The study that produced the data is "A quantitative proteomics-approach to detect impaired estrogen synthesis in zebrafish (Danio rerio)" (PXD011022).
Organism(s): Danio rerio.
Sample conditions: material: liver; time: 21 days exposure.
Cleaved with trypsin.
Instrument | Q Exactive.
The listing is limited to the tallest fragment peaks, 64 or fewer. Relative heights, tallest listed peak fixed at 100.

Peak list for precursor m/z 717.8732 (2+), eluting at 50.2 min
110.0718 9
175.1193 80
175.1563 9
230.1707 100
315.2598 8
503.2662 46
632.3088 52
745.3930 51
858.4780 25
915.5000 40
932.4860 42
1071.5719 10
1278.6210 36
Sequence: (+229.16)-GTDELLGVMDR, 99%
Modified residues: a TMT 6/10/11-plex tag on the N-terminus | Formula: C57[13C]4H104N15[15N]O21S | Explained intensity: 86% | Taxon: Danio rerio | Measured neutral mass: 1433.732 Da
Peak identities: [(230.1707, "cleaved tag"), (175.1193, "y1"), (632.3088, "b4"), (745.3930, "b5"), (503.2662, "b3"), (932.4860, "y8"), (915.5000, "b7"), (858.4780, "b6")]